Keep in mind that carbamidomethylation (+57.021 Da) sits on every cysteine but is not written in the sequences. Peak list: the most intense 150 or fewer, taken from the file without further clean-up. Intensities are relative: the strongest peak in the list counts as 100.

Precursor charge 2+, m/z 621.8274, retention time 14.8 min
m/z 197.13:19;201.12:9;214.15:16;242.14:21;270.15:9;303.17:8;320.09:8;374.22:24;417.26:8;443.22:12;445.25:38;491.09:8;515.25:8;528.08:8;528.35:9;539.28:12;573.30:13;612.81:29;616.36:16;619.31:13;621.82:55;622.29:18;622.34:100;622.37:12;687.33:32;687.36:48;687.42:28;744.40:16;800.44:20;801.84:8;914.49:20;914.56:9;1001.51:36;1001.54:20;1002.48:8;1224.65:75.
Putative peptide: QLSNINQAAQR
Confidence: very high
Runners-up: none
Chemical formula: C50H87N19O18 | Calculated mass: 1241.6476 Da | Mass error: -6.0 ppm | Share of listed intensity explained: 30% | Backbone bonds with an ion: 7 of 10 | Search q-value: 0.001 | Protein match: RhoGAP domain protein (T265_07183, A0A075ACC9) | Protein's organism: Opisthorchis viverrini
Annotation: 214.15 a2+, 374.22 y3+, 443.22 b4+, 445.25 y4+, 539.28 b5-NH3+, 573.30 y5+, 687.36 y6+, 800.44 y7+, 914.49 y8+, 1001.51 y9+

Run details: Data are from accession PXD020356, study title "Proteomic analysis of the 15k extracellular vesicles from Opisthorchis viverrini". This one is from Opisthorchis viverrini. The study characterises the proteome of the larger extracellular vesicles (microvesicles pelleting at 15,000 g) released by the liver fluke Opisthorchis viverrini. Vesicles were split into surface-exposed peptides, luminal cargo and membrane-associated proteins, and each fraction was analysed by LC-MS/MS. Recorded for this sample: material: extracellular vesicles pelleting at 15,000 g (microvesicles); extract: EV cargo (luminal) proteins. The protein sample was treated with trypsin for digestion. Acquisition instrument: TripleTOF 6600.